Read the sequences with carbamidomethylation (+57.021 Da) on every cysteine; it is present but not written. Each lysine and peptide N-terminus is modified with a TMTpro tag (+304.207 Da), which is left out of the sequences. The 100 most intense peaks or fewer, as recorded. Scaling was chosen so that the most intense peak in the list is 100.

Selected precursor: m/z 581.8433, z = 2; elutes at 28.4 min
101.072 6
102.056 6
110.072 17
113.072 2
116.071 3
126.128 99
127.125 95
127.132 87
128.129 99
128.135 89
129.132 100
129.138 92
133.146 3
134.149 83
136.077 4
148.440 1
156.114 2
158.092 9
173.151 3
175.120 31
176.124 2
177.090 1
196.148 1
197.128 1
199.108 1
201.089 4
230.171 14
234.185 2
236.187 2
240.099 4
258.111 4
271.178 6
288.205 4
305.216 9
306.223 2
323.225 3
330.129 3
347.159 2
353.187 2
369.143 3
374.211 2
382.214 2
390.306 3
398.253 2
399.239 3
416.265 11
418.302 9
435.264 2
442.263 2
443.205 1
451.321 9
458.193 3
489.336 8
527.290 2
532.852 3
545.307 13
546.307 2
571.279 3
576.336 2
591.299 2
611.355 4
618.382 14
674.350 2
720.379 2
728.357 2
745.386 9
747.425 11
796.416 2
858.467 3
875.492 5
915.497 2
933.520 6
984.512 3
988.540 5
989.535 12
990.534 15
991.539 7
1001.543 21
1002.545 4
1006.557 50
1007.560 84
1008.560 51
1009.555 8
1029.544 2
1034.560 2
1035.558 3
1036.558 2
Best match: LAEEQLR
ID confidence: 99%
Could also be: none close
Mods: only the fixed ones | Monoisotopic mass: 1161.6678 Da | Precursor mass error: +3.6 ppm | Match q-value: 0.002 | Neutral mass: 1161.672 Da | Residues the ladder does not order: none
Ions assigned:
imm Q 101.07
imm E 102.06
reporter ion 126.13
reporter ion 127.13
reporter ion 127.13
reporter ion 128.13
reporter ion 128.14
reporter ion 129.13
reporter ion 129.14
reporter ion 133.15
reporter ion 134.15
y1-17 158.09
y1 175.12
y1 M+1 176.12
y2-17 271.18
y2 288.21
whole tag 305.22
int. AEE 330.13
a1 390.31
y3-18 398.25
y3-17 399.24
y3 416.27
b1 418.30
int. AEEQ 458.19
b2 489.34
y4-18 527.29
y4 545.31
y4 M+1 546.31
b3 618.38
y5 674.35
y6-17 728.36
y6 745.39
b4 747.43
b5-17 858.47
b5 875.49

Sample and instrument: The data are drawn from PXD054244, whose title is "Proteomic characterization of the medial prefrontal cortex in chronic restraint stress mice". The material is from Mus musculus. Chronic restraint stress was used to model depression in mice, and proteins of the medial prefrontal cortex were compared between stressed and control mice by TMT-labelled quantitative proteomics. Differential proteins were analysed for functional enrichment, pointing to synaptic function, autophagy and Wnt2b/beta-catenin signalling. Sample details: material: medial prefrontal cortex. Digestion enzyme: trypsin. The mass spectrometer used for acquisition was Orbitrap Fusion Lumos.